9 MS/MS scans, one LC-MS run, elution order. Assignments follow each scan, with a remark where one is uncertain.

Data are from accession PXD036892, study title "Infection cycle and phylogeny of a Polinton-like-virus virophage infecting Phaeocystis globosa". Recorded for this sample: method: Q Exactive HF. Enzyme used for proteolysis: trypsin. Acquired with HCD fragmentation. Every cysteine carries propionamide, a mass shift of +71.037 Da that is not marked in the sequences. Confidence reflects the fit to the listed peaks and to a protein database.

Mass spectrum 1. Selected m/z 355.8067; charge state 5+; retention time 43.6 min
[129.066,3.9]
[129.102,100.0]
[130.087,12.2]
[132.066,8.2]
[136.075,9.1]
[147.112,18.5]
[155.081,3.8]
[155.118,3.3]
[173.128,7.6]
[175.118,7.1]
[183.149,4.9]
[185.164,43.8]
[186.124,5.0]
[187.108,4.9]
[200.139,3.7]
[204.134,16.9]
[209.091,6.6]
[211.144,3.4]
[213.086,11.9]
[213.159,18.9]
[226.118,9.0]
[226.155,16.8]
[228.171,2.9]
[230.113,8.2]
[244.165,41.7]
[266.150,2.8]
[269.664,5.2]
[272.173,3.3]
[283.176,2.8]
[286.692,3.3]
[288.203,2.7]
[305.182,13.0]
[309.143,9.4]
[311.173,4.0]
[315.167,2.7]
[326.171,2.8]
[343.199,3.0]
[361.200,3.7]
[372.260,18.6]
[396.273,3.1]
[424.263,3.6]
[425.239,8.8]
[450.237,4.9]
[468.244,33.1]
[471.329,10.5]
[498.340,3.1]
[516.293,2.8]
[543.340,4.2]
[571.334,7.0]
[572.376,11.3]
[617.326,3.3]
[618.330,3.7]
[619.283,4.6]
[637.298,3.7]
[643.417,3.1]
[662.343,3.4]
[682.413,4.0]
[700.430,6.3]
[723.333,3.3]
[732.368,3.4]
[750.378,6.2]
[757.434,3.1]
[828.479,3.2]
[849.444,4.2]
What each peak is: 129.102 is y(1)-H2O | 130.087 is y(1)-NH3 | 147.112 is y(1) | 226.155 is y(2)-H2O | 230.113 is int GAT | 244.165 is y(2) | 286.692 is y(5)++ | 343.199 is int LGAT | 361.200 is int FGR | 372.260 is y(3) | 424.263 is int GRPL | 471.329 is y(4) | 572.376 is y(5) | 643.417 is y(6) | 700.430 is y(7)
Peptide: M[Oxidation]DKFGRPLLGATVKPK with an M+1 precursor
Match probability: 0.75
Alternative assignments: MDKFGRP[Oxidation]LLGATVKPK with an M+1 precursor (prob. 0.15)
Localization is not certain.
Measured neutral mass: 1773.997 Da (M+1 peak)

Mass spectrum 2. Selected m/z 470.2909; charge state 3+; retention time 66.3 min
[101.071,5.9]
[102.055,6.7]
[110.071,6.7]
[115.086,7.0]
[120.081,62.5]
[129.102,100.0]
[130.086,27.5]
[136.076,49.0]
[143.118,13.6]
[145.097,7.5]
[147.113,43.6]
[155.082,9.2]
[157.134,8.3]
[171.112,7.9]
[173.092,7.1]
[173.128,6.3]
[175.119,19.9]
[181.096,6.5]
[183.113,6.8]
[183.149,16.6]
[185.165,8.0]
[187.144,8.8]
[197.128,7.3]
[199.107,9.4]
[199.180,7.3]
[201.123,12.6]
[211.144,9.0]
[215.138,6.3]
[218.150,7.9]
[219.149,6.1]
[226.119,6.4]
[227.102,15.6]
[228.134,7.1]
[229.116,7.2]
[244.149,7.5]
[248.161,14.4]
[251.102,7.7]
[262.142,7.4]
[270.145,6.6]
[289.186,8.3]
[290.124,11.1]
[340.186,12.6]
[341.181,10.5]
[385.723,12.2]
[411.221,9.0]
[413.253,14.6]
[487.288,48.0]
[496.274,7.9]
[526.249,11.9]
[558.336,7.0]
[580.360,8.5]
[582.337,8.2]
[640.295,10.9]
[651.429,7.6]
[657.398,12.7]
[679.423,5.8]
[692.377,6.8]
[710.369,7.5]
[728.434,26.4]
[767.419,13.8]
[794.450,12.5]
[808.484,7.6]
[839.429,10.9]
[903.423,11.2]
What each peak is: 102.055 is E immonium | 129.102 is y(1)-H2O | 130.086 is y(1)-NH3 | 145.097 is y(3)++ | 147.113 is y(1) | 201.123 is y(2)-NH3 | 218.150 is y(2) | 228.134 is int VAG | 244.149 is y(5)++ | 270.145 is int PTA | 289.186 is y(3) | 340.186 is int PEI | 341.181 is int PTAA | 487.288 is y(5) | 657.398 is y(7) | 728.434 is y(8) | 808.484 is b(8)
Peptide: LKPEIVAGLPTAAK with an M+1 precursor
Match probability: 0.99
Modified residues: none | Elemental formula: C65H114N16O18 | Measured neutral mass: 1407.851 Da (M+1 peak)

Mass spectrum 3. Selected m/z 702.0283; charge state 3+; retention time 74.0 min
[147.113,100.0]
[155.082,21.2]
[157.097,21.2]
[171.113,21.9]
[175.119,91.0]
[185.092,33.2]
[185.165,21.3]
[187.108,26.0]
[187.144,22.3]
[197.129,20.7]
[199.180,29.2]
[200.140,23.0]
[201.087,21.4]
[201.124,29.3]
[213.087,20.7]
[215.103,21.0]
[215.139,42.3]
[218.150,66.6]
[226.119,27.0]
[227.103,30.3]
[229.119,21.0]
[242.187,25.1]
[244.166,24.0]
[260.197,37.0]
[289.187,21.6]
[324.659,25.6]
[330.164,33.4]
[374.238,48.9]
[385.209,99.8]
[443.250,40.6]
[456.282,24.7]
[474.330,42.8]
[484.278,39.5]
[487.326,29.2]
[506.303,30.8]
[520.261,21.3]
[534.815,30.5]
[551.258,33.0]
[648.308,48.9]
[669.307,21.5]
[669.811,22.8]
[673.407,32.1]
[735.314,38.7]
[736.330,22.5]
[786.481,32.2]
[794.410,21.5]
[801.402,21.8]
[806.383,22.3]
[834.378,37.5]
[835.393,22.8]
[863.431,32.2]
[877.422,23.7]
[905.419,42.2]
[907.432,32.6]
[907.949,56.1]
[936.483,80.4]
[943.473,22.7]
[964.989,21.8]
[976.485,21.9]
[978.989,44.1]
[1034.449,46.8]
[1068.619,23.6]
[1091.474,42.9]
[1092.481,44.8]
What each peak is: 147.113 is y(1) | 200.140 is y(2)-H2O | 201.124 is y(2)-NH3 | 218.150 is y(2) | 289.187 is y(3) | 506.303 is y(9)++ | 534.815 is y(10)++ | 673.407 is y(6) | 735.314 is b(6) | 786.481 is y(7) | 806.383 is a(7) | 834.378 is b(7) | 877.422 is a(8) | 905.419 is b(8) | 907.432 is b(16)++ | 1034.449 is b(9) | 1068.619 is y(10) | 1091.474 is b(10) | 1092.481 is b(10) 13C
Peptide: NEGRDYVAEGPQILRDAAK with an M+2 precursor
Match probability: 0.99
Modified residues: none | Elemental formula: C89H144N28O31 | Measured neutral mass: 2103.063 Da (M+2 peak)

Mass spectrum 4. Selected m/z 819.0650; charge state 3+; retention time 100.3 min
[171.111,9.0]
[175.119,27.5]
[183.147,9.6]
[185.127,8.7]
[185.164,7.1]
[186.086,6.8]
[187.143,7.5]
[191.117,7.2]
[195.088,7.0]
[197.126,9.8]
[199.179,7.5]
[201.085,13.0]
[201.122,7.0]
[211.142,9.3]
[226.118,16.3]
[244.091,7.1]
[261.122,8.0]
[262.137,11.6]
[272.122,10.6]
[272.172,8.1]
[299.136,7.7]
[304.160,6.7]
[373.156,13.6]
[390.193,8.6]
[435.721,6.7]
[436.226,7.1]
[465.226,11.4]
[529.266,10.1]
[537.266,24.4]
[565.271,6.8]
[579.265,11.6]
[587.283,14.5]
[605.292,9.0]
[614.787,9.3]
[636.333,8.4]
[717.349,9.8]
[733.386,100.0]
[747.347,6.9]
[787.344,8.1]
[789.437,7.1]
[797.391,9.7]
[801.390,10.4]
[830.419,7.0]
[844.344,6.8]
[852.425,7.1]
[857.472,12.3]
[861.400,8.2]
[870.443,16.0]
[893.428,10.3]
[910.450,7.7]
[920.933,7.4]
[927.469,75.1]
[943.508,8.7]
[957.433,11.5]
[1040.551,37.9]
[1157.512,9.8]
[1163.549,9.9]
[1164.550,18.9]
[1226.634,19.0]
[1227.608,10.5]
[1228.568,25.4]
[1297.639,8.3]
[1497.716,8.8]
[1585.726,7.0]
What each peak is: 171.111 is int GI | 185.127 is int IA | 195.088 is int GH | 197.126 is int PV | 201.085 is int AE | 226.118 is b(3) | 244.091 is int QD | 262.137 is y(2) | 272.122 is int AEA | 373.156 is b(4) | 390.193 is y(3) | 435.721 is y(7)++ | 436.226 is y(7)++ 13C | 537.266 is y(4) | 579.265 is b(12)++ | 587.283 is int PVFQD | 614.787 is b(13)++ | 636.333 is y(5) | 733.386 is y(6) | 787.344 is b(8) | 797.391 is y(14)-NH3++ | 852.425 is y(7)-H2O | 861.400 is b(17)++ | 870.443 is y(7) | 910.450 is y(8)-NH3 | 927.469 is y(8) | 957.433 is b(10) | 1040.551 is y(9) | 1157.512 is b(12) | 1163.549 is y(21)++ | 1226.634 is y(10) | 1228.568 is b(13)
Peptide: AGPM[Oxidation]NKGDGIAEAWLGHPVFQDK with an M+1 precursor
Match probability: 0.98
Modified residues: oxidation on M4 | Elemental formula: C109H164N30O33S | Measured neutral mass: 2454.173 Da (M+1 peak)

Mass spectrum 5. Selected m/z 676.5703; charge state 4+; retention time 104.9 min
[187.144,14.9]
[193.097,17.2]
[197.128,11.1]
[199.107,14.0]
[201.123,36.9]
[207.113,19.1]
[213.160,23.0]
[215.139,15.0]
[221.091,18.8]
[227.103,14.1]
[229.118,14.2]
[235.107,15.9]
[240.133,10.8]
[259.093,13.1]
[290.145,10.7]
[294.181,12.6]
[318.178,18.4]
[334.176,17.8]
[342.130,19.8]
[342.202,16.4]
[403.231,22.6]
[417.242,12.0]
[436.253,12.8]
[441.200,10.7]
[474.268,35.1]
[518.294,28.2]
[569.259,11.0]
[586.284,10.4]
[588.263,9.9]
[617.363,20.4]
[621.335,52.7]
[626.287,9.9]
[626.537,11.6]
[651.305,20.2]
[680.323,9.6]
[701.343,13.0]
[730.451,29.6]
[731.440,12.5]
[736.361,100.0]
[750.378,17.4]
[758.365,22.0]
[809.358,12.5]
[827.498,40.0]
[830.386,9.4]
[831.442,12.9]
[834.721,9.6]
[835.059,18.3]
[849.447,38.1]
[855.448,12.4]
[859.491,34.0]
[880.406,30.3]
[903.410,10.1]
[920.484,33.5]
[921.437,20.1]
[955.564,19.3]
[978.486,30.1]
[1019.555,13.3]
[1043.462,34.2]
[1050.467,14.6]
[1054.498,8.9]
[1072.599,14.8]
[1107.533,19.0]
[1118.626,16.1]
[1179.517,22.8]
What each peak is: 201.123 is b(2) | 294.181 is y(2) | 436.253 is y(4) | 586.284 is y(10)++ | 626.287 is y(22)++++ | 626.537 is y(22)++++ 13C | 680.323 is y(6) | 809.358 is y(7) | 830.386 is b(15)++ | 834.721 is y(22)+++ | 835.059 is y(22)+++ 13C | 880.406 is y(8) | 903.410 is y(16)++ | 1043.462 is y(9)
Peptide: LSPEDVQKM[Oxidation]TADAEKYAEEDAAFK with an M+1 precursor
Match probability: 0.85
Modified residues: oxidation on M9 | Elemental formula: C116H180N28O44S | Measured neutral mass: 2702.252 Da (M+1 peak)

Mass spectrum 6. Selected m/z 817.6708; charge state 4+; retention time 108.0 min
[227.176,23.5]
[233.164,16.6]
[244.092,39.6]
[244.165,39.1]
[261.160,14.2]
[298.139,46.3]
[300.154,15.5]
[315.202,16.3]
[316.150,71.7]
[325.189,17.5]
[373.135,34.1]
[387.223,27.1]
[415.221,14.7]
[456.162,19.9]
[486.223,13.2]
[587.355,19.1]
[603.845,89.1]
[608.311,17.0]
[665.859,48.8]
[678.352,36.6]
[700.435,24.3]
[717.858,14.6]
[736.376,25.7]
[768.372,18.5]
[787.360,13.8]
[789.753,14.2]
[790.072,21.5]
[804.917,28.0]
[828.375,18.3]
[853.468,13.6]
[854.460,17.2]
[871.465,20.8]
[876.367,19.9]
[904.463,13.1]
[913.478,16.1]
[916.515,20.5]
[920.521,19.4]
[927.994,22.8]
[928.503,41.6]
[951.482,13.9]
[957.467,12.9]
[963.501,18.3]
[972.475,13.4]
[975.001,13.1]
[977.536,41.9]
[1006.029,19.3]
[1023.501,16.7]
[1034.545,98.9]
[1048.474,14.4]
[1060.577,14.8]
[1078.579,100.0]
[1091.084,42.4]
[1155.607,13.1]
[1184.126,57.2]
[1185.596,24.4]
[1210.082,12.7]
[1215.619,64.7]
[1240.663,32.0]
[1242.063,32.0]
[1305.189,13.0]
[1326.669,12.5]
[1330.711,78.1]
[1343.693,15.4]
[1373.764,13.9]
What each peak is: 244.092 is int NE | 244.165 is y(2) | 298.139 is b(3)-H2O | 300.154 is int ELG | 315.202 is y(3) | 316.150 is b(3) | 373.135 is int NEE | 387.223 is a(4) | 415.221 is b(4) | 486.223 is int NEEL | 587.355 is y(6) | 608.311 is y(12)++ | 700.435 is y(7) | 787.360 is b(7) | 789.753 is y(23)+++ | 804.917 is y(15)++ | 854.460 is y(16)++ | 913.478 is y(26)+++ | 916.515 is y(9) | 927.994 is y(17)++ | 928.503 is y(17)++ 13C | 951.482 is y(27)+++ | 957.467 is b(9) | 977.536 is y(18)++ | 1006.029 is y(19)++ | 1034.545 is y(20)++ | 1091.084 is y(21)++ | 1155.607 is y(22)++ | 1184.126 is y(23)++ | 1215.619 is y(12) | 1240.663 is y(24)++ | 1305.189 is y(25)++ | 1326.669 is y(13)-NH3 | 1343.693 is y(13)
Peptide: VTDVNEELGEIGGVFVHKQPSDTDLGSKAPK with an M+1 precursor
Match probability: 0.99
Modified residues: none | Elemental formula: C142H228N38O50 | Measured neutral mass: 3266.654 Da (M+1 peak)

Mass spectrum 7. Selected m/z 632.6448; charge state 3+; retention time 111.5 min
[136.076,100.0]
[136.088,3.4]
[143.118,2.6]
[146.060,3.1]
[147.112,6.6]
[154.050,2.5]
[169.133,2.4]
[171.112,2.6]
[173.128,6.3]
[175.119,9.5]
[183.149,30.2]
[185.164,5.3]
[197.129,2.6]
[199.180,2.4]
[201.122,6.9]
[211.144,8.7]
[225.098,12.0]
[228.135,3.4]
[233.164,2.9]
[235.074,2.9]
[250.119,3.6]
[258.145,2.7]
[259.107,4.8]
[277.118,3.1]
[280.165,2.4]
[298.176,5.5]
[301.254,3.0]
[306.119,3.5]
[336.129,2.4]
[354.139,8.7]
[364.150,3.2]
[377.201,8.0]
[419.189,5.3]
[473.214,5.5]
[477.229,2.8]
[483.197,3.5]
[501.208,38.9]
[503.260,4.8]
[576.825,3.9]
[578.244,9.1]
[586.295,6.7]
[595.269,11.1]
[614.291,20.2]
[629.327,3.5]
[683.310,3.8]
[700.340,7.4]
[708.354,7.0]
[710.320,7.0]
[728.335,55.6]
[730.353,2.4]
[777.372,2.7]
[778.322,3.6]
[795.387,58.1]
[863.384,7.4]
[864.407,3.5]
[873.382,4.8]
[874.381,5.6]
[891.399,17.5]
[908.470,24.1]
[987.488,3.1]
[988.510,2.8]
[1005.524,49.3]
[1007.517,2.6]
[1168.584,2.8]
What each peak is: 136.076 is Y immonium | 147.112 is y(1) | 173.128 is int IS-CO | 183.149 is int PI-CO | 201.122 is int IS | 211.144 is int PI | 225.098 is b(2) | 228.135 is int IN | 258.145 is y(2)-H2O | 259.107 is int EF-H2O | 277.118 is int EF | 280.165 is int PIS-H2O | 298.176 is int PIS | 336.129 is b(3)-H2O | 354.139 is b(3) | 364.150 is int SEF | 377.201 is y(3) | 419.189 is int SLW[Dioxidation] | 473.214 is a(4) | 483.197 is b(4)-H2O | 501.208 is b(4) | 503.260 is y(8)++ | 578.244 is y(4)-NH3 | 586.295 is a(5) | 595.269 is y(4) | 614.291 is b(5) | 629.327 is int PISLW[Dioxidation] | 700.340 is a(6) | 708.354 is y(5) | 710.320 is b(6)-H2O | 728.335 is b(6) | 777.372 is y(6)-H2O | 795.387 is y(6) | 873.382 is b(7)-H2O | 891.399 is b(7) | 908.470 is y(7) | 1005.524 is y(8) | 1168.584 is y(9)
Peptide: HSEFINYPISLW[Dioxidation]TEK
Match probability: 0.90
Modified residues: dioxidation on W12 | Elemental formula: C88H126N20O27 | Measured neutral mass: 1894.913 Da

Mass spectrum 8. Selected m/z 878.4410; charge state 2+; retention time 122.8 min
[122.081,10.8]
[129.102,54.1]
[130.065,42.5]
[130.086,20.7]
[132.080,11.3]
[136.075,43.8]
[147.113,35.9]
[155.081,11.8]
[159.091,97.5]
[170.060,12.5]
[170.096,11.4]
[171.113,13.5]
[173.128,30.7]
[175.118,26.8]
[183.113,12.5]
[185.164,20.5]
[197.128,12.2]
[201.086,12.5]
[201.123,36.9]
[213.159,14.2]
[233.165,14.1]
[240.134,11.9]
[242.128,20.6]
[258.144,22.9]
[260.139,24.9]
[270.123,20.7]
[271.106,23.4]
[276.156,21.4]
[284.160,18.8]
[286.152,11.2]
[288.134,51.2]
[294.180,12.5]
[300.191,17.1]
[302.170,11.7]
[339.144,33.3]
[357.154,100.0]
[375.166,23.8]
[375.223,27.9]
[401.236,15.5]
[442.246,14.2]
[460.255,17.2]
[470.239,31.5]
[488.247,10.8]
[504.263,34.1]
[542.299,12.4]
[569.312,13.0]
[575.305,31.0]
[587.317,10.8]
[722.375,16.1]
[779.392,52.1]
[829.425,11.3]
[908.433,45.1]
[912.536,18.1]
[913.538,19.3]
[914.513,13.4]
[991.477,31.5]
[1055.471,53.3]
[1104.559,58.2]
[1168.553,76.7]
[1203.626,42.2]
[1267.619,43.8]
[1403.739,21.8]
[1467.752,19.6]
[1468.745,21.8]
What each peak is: 129.102 is y(1)-H2O | 130.086 is y(1)-NH3 | 147.113 is y(1) | 159.091 is W immonium | 173.128 is int SI-CO | 183.113 is int SI-H2O | 185.164 is int IV-CO | 201.086 is int AE | 201.123 is int SI | 213.159 is int IV | 258.144 is y(2)-H2O | 260.139 is a(2) | 270.123 is b(2)-H2O | 276.156 is y(2) | 284.160 is int TSI-H2O | 288.134 is b(2) | 300.191 is int SIV | 302.170 is int TSI | 357.154 is b(3)-H2O | 375.166 is b(3) | 375.223 is y(3) | 401.236 is int TSIV | 460.255 is a(4) | 470.239 is b(4)-H2O | 488.247 is b(4) | 504.263 is y(4) | 569.312 is b(5)-H2O | 575.305 is y(5) | 587.317 is b(5) | 722.375 is y(6) | 779.392 is y(7) | 829.425 is b(7)-H2O | 908.433 is y(8) | 991.477 is y(9)-CH4SO | 1055.471 is y(9) | 1104.559 is y(10)-CH4SO | 1168.553 is y(10) | 1203.626 is y(11)-CH4SO | 1267.619 is y(11) | 1403.739 is y(13)-CH4SO | 1467.752 is y(13) | 1468.745 is y(13) 13C
Peptide: WTSIVLM[Oxidation]EGFAEVEK with an M+1 precursor
Match probability: 0.99
Modified residues: oxidation on M7 | Elemental formula: C80H123N17O25S | Measured neutral mass: 1754.867 Da (M+1 peak)

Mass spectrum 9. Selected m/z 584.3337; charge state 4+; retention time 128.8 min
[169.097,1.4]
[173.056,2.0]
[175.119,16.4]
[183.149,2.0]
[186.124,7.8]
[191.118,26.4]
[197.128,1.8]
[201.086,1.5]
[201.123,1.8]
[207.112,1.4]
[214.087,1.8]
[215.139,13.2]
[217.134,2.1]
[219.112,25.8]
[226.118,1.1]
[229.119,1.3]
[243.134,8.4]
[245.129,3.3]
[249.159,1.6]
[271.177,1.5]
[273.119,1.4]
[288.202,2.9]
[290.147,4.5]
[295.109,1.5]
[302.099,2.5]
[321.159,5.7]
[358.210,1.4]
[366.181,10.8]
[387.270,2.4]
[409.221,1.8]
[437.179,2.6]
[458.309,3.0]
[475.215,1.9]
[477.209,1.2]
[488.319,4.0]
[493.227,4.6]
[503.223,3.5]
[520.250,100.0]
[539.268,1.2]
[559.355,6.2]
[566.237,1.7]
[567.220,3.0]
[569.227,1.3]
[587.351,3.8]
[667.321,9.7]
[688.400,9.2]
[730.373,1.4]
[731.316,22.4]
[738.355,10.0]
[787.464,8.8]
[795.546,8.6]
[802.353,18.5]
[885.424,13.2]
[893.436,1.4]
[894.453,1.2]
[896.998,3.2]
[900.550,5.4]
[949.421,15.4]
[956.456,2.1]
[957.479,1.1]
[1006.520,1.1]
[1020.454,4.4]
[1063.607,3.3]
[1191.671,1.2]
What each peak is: 175.119 is y(1) | 215.139 is a(2) | 243.134 is b(2) | 271.177 is y(2)-NH3 | 288.202 is y(2) | 358.210 is int PFL | 387.270 is y(3) | 488.319 is y(4) | 559.355 is y(5) | 587.351 is y(10)-H2O++ | 688.400 is y(6) | 730.373 is int PFLEDK | 787.464 is y(7) | 896.998 is y(15)++ | 900.550 is y(8) | 1063.607 is y(9)
Peptide: LELGKPFLEDKYIVEATVLR with an M+1 precursor
Match probability: 0.99
Modified residues: none | Elemental formula: C109H177N25O31 | Measured neutral mass: 2333.306 Da (M+1 peak)